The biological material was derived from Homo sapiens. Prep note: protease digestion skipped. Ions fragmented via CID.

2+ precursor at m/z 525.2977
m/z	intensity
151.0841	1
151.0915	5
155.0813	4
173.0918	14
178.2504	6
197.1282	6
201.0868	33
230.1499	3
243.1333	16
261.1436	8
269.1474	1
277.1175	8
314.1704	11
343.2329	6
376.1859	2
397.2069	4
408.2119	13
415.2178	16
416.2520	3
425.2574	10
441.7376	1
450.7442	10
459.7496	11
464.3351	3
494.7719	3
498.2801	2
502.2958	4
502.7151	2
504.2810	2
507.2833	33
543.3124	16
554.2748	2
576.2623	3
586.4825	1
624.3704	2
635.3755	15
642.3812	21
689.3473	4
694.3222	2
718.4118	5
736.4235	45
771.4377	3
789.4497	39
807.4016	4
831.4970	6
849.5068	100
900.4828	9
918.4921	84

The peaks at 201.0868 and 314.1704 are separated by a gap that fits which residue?
Peak-to-peak difference 113.0836; matches leucine or isoleucine (L/I), residue mass 113.0841.

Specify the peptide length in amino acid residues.
It has 9 residues.

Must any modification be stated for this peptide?
None.

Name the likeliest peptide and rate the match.
AELTKVFEI, probability 99%

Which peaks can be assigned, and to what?
261.1436 is y2, 408.2119 is y3, 507.2833 is y4, 635.3755 is y5, 736.4235 is y6, 849.5068 is y7, 425.2574 is y7++, 201.0868 is b2, 314.1704 is b3, 415.2178 is b4, 543.3124 is b5, 642.3812 is b6, 789.4497 is b7, 918.4921 is b8, 459.7496 is b8++, 243.1333 is y2-H2O, 718.4118 is y6-H2O, 831.4970 is y7-H2O, 416.2520 is y7-H2O++, 397.2069 is b4-H2O, 624.3704 is b6-H2O, 771.4377 is b7-H2O, 900.4828 is b8-H2O, 450.7442 is b8-H2O++, 173.0918 is a2, 230.1499 is int. TK, 277.1175 is int. FE, 343.2329 is int. LTK, 376.1859 is int. VFE, 504.2810 is int. KVFE

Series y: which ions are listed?
y2, y3, y4, y5, y6 and y7.

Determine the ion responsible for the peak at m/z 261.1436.
m/z 261.1436 corresponds to y2, i.e. the last 2 residues (EI), charge 1+.

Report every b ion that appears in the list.
b2, b3, b4, b5, b6, b7 and b8.